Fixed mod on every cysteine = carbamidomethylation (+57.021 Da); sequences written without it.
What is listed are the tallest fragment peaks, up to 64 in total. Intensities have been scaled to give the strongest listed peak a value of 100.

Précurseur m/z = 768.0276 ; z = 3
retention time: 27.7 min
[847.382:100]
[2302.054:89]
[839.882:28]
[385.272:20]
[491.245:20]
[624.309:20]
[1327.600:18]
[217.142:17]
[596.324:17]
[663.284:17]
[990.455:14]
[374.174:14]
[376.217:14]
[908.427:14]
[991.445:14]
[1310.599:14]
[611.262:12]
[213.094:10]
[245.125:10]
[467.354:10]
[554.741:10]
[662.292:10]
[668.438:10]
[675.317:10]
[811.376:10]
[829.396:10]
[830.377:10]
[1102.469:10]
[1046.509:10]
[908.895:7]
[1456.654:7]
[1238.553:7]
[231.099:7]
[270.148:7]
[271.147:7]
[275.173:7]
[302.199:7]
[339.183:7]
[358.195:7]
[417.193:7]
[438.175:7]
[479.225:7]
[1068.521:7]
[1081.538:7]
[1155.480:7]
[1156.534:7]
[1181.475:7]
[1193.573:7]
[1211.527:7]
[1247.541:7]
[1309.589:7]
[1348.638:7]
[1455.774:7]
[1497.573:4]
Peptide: LMELHGEGGGSSTAKPSGDDTGAK - 90%
Monoisotopic mass: 2301.0543 Da
Backbone bonds with an ion: 11 of 23
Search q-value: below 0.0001
Protein's organism: Oncorhynchus mykiss
Residues the ladder does not order: L1-E3, E7-T13, P16-S17, G18-D19, G22-K24
Interpreted peaks: y3 (275.173), b3 (374.174), y4 (376.217), y5 (491.245), a5 (596.324), b5 (624.309), y7 (663.284), y18 2+ (811.376), y19 2+ (839.882), y9 (847.382), y20 2+ (908.427), y11 (1046.509), b13-H2O (1238.553), b14-H2O (1309.589), b14 (1327.600), precursor (2302.054)

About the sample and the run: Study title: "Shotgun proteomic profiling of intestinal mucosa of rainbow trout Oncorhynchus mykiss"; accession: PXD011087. In terms of species, the sample is from Oncorhynchus mykiss. The sample: material: posterior intestinal mucosa; treatment: mock exposure (sterile tryptic soya broth); time: 3 days post exposure; extract: FASP tryptic digest. Digestion enzyme: trypsin. The mass spectrometer used for acquisition was TripleTOF 5600.